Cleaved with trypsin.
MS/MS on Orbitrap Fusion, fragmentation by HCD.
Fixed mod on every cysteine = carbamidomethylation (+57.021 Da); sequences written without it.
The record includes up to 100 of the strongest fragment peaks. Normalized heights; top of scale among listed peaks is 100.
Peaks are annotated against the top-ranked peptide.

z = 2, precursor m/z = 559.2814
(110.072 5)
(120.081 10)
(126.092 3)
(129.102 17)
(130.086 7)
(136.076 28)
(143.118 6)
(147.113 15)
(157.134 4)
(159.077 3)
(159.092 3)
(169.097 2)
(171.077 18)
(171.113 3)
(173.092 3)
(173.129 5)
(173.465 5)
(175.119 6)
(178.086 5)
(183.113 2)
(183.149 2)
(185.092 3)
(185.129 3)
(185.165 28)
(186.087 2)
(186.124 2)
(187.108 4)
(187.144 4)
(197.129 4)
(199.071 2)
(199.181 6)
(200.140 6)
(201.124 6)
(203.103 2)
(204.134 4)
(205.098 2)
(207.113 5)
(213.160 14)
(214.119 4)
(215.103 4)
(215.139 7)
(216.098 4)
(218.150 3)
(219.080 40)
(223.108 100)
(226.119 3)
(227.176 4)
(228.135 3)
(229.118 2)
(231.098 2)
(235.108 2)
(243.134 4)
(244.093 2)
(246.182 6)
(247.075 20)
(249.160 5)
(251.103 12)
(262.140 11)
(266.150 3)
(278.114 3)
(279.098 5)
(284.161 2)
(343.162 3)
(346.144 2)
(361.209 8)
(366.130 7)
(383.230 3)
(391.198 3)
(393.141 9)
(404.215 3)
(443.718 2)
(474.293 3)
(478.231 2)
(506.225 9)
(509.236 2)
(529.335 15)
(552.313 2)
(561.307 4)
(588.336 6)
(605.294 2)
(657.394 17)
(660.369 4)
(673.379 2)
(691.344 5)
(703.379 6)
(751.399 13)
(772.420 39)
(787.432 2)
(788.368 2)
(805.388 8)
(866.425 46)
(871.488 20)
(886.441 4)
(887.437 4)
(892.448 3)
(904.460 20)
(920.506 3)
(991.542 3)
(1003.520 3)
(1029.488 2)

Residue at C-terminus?
K = lysine.

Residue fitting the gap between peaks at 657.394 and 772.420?
Difference 115.026, in line with aspartate (D) (residue mass 115.027).

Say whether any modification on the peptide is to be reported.
Nope.

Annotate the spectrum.
147.113 y1 +K, 246.182 y2 +V, 529.335 y5 +PSV, 657.394 y7 +GA, 772.420 y8 +D, 871.488 y9 +V, 247.075 b2 +DM, 346.144 b3 +V, 129.102 y1-H2O, 130.086 y1-NH3, 219.080 a2, 226.119 GAP internal, 244.093 DGA internal, 266.150 PSV-H2O internal, 284.161 PSV internal, 343.162 VDGA internal, 383.230 PSVV internal

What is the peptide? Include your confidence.
DMVDGAPSVVK - firm, 99%
Likely co-fragmented peptide: SYDYNLVDK [z=2] - 251.103 b2, 262.140 y2, 361.209 y3, 366.130 b3, 474.293 y4, 588.336 y5, 751.399 y6, 866.425 y7, 1029.488 y8